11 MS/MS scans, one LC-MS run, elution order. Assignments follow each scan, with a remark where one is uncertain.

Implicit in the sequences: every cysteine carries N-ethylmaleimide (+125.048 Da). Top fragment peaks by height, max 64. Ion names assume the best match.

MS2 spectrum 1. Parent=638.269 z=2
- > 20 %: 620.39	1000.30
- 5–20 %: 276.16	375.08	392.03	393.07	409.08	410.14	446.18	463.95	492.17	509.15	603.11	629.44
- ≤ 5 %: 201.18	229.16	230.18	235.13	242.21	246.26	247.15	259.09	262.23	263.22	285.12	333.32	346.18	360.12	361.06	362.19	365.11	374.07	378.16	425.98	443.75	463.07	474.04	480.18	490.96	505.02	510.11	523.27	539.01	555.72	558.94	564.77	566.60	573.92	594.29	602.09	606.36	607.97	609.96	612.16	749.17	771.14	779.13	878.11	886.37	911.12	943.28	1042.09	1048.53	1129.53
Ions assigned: 259.09 is b(2)-NH3, 276.16 is b(2), 365.11 is y(3), 480.18 is y(4), 505.02 is b(5), 564.77 is y(10)++, 629.44 is precursor-H2O++, 886.37 is y(7), 943.28 is y(8), 1000.30 is y(9)
Peptide call: FQGGDYQDMSK - firm, 99%
Modifications: none | Theoretical neutral mass: 1274.5238 Da | Explained intensity: 24% | Order taken from the database: Y6-Q7, M9-K11

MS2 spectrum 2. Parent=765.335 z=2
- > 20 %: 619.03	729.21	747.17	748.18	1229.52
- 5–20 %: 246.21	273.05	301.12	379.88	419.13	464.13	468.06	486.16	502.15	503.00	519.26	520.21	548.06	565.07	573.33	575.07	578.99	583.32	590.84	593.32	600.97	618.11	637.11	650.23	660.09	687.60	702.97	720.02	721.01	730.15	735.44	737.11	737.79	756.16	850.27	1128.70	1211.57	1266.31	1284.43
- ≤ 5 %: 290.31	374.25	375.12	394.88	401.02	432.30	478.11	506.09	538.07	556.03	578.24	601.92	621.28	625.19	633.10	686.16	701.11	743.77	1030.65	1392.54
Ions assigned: 246.21 is y(2), 273.05 is a(2), 301.12 is b(2), 374.25 is a(3), 756.16 is precursor-H2O++, 850.27 is y(7), 1211.57 is y(10)-H2O, 1229.52 is y(10), 1284.43 is b(10), 1392.54 is y(11)
Peptide call: HYTYDNEFVDAR - fair, 80%

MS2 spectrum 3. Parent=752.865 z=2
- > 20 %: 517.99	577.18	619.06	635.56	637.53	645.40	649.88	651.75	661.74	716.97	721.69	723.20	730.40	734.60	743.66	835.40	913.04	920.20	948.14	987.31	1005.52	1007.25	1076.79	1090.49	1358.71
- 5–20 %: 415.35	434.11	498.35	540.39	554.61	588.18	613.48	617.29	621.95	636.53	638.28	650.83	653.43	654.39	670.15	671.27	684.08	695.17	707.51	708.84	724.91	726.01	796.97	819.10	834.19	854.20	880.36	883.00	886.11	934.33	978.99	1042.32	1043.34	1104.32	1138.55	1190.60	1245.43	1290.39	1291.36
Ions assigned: no ion series assigned
Peptide call: no reliable match

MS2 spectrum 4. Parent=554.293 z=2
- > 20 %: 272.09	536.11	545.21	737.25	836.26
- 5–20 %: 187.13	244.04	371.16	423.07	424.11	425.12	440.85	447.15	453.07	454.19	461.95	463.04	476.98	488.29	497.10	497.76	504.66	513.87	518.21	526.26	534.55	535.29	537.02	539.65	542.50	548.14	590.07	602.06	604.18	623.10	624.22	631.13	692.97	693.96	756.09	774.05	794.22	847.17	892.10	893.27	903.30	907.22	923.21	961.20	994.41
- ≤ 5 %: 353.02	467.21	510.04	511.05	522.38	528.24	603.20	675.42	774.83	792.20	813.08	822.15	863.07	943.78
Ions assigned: no ion series assigned
Peptide call: no confident match

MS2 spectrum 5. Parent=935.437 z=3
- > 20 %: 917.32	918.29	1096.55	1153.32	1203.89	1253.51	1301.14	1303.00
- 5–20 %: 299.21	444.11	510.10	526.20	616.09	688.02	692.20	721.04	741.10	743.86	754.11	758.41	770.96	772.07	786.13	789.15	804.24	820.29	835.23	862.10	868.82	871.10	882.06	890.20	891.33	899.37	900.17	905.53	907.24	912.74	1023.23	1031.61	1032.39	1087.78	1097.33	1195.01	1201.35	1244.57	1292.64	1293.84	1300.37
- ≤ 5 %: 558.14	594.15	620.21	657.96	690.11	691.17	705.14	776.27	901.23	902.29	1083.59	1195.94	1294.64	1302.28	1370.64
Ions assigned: no ion series assigned
Peptide call: unidentified

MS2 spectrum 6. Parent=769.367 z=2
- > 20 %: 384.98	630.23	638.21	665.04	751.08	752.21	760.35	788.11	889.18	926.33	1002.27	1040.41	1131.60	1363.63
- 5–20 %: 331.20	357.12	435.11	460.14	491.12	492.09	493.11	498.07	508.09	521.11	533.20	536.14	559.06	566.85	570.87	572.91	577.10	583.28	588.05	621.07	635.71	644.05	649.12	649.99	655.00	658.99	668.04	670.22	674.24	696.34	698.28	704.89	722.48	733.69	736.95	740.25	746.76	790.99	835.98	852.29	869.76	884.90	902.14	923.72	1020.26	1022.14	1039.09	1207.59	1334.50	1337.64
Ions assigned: 331.20 is y(3), 460.14 is y(4), 508.09 is a(4), 536.14 is b(4), 559.06 is y(5), 630.23 is y(11)++, 649.12 is b(5), 674.24 is y(6), 760.35 is precursor-H2O++, 788.11 is y(7), 889.18 is y(8), 1002.27 is y(9), 1131.60 is y(10), 1207.59 is b(10), 1363.63 is b(12)
Peptide call: MFQEITNDVEGVR - firm, 99%
Modifications: none | Theoretical neutral mass: 1536.7242 Da | Explained intensity: 32% | Order taken from the database: M1-F2, G11-V12

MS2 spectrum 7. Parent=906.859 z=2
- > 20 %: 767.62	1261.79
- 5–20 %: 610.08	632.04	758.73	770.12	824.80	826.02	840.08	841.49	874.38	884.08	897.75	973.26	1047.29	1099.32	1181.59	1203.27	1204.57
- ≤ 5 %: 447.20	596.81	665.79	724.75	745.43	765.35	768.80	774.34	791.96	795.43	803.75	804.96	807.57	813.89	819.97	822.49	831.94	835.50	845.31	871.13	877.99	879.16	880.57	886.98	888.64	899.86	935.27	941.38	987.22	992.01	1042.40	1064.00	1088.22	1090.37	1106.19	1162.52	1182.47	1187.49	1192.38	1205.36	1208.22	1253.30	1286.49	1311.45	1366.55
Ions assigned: no ion series assigned
Peptide call: no confident match

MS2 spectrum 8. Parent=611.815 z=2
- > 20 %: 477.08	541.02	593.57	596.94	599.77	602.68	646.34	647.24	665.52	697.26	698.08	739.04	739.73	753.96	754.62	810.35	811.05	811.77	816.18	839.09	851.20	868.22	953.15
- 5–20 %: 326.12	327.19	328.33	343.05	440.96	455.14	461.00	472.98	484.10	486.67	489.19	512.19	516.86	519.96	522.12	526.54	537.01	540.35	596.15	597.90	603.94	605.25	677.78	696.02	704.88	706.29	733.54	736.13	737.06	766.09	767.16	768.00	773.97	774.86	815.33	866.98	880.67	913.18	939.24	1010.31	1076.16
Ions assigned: no ion series assigned
Peptide call: unidentified

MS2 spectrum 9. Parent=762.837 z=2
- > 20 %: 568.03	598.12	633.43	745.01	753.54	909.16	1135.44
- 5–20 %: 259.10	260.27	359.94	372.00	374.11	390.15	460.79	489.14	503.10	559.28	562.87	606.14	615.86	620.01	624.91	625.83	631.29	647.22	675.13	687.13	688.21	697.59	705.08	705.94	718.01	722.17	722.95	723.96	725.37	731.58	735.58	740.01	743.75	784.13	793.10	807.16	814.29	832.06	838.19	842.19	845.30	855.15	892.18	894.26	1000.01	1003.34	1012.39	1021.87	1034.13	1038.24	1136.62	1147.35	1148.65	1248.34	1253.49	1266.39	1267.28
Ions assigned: 259.10 is b(2), 372.00 is b(3)-H2O, 390.15 is b(3), 489.14 is y(4), 559.28 is y(9)-H2O++, 568.03 is y(9)++, 598.12 is b(5)-H2O, 615.86 is b(5), 624.91 is y(10)-H2O++, 633.43 is y(10)++, 675.13 is y(5), 745.01 is b(6)-H2O, 753.54 is precursor-H2O++, 832.06 is b(7)-H2O, 892.18 is y(7)-NH3, 909.16 is y(7), 1038.24 is y(8), 1135.44 is y(9), 1136.62 is y(9) iso1, 1266.39 is y(10), 1267.28 is y(10) iso1
Peptide call: EEMPEFSWNDLK - good, 90%
Modifications: none | Theoretical neutral mass: 1523.6602 Da | Explained intensity: 58% | Order taken from the database: F6-S7, N9-K12

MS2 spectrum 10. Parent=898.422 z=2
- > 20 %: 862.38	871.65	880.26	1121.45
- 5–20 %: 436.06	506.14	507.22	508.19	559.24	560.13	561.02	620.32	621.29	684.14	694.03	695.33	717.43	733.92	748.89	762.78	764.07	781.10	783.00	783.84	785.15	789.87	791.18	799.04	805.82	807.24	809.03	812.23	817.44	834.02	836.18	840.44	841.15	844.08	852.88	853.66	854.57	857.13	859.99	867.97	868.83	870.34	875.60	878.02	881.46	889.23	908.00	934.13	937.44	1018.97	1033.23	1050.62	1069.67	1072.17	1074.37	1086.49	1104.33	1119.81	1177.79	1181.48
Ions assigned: no ion series assigned
Peptide call: unassigned

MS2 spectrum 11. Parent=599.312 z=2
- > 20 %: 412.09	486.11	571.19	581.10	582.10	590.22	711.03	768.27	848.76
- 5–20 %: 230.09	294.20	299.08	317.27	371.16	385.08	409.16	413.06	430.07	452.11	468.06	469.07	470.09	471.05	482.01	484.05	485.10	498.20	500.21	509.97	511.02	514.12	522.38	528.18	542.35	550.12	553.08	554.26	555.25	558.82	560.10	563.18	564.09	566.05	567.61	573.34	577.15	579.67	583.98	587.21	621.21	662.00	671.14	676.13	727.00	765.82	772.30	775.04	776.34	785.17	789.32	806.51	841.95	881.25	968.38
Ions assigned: 230.09 is b(2), 294.20 is y(2), 299.08 is b(3)-H2O, 409.16 is y(3), 412.09 is b(4)-H2O, 430.07 is b(4), 522.38 is y(4), 560.10 is b(5)-NH3, 577.15 is b(5), 590.22 is precursor-H2O++, 621.21 is y(5), 676.13 is b(6), 768.27 is y(6), 772.30 is b(7)-NH3, 789.32 is b(7), 881.25 is y(7), 968.38 is y(8)
Peptide call: DNSIFVLDFK - good, 95%
Modifications: none | Theoretical neutral mass: 1196.6077 Da | Explained intensity: 32% | Order taken from the database: D1-N2, F9-K10

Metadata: Enzyme used for proteolysis: trypsin. Mass spectrometer Orbitrap Fusion Lumos, fragmentation CID. MS2 resolution: low (0.5 m/z tolerance).